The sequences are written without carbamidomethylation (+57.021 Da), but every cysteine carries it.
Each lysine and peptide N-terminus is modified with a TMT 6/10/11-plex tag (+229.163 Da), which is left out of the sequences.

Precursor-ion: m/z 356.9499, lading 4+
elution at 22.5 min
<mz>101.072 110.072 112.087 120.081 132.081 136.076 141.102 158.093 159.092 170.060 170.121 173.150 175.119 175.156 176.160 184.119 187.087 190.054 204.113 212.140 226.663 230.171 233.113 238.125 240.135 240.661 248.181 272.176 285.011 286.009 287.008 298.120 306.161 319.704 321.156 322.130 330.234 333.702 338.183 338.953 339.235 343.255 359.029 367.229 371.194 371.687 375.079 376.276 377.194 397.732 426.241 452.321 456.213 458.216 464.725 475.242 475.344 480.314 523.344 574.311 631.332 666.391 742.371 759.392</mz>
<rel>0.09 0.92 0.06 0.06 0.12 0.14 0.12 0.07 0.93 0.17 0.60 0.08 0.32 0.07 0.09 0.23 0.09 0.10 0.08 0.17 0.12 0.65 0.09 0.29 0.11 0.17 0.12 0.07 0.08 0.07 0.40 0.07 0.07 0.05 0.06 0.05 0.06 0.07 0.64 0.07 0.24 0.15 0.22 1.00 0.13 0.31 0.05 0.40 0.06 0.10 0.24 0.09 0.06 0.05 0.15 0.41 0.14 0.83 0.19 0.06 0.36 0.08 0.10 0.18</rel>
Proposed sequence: HLWQGVHYR
How sure: 99%
Monoisotopic mass: 1423.7676 Da; Precursor error: +2.0 ppm; Cleavages seen: 8 of 8; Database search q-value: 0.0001; Precursor neutral mass: 1423.770 Da; Order not shown by the fragments: none
Annotation: 367.229: b1; 159.092: Imm-W; 110.072: Imm-H; 480.314: b2; 230.171: cleaved tag; 338.183: y2; 475.242: y3; 631.332: y5; 175.119: y1; 371.687: y6-17^2; 238.125: y3^2; 426.241: b5^2; 339.235: a1; 184.119: b1^2; 759.392: y6; 240.661: b2^2; 464.725: y7-17^2; 136.076: Imm-Y; 742.371: y6-17; 397.732: b4^2; 452.321: a2; 101.072: Imm-Q; 666.391: b3; 158.093: y1-17; 333.702: b3^2; 321.156: y2-17; 574.311: y4; 112.087: Imm-R-17; 458.216: y3-17

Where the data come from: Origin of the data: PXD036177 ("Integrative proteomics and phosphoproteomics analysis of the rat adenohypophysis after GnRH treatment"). Source species: Rattus norvegicus. Sample details: material: adenohypophysis; multiplexed conditions: negative control and GnRH (gonadorelin) treated. Proteins were proteolysed with trypsin. MS2 spectra: HCD, acquired on Q Exactive HF.